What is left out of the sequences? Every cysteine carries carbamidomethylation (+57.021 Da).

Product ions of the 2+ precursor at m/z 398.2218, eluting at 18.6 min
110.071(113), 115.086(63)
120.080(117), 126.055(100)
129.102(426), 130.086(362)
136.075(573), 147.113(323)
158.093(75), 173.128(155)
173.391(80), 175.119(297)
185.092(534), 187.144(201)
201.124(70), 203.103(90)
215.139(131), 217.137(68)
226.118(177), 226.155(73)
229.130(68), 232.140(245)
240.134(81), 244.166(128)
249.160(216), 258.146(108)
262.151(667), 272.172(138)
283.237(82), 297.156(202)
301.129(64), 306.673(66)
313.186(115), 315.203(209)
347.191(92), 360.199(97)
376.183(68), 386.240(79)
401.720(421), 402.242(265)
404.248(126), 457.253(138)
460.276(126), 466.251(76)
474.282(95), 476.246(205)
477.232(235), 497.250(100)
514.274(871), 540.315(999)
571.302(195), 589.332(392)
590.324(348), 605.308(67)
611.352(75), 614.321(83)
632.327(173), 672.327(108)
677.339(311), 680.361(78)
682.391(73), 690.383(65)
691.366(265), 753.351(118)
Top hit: [Acetyl]-AAAPQAPK
Conf.: 99%
PTMs: acetylation on the N-terminus
Chemical formula: C35H58N10O11
Explained intensity: 33%
Cleavages seen: 6 of 7
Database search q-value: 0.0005
Annotation: y1-H2O 129.102 | y1-NH3 130.086 | y1 147.113 | b2 185.092 | y2-H2O 226.155 | int(AAP) 240.134 | y2 244.166 | y5-NH3^2+ 262.151 | int(APQ) 297.156 | y3 315.203 | y5 540.315 | y6 611.352 | y7 682.391

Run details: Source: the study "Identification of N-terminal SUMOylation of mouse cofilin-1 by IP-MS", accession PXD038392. Species of origin: Mus musculus. Sample details: strain: Neuro-2a; material: cells; time: 24 h post transfection; medium: DMEM high glucose with 10% FBS; extract: anti-cofilin-1 immunoprecipitate, trypsin digest. The proteins underwent trypsin digestion. MS instrument: Q Exactive HF.